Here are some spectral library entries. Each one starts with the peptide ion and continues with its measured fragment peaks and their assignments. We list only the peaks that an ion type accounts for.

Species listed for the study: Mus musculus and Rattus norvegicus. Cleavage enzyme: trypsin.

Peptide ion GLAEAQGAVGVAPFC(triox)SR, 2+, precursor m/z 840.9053
- 143.119 / 6 [a2]
- 171.113 / 6 [b2]
- 175.119 / 94 [y1]
- 201.088 / 9 [internal AE]
- 242.150 / 12 [b3]
- 262.150 / 100 [y2]
- 272.124 / 8 [internal AEA]
- 413.145 / 34 [y3]
- 560.220 / 7 [y4]
- 657.265 / 90 [y5]
- 728.305 / 43 [y6]
Probability correct: 0.90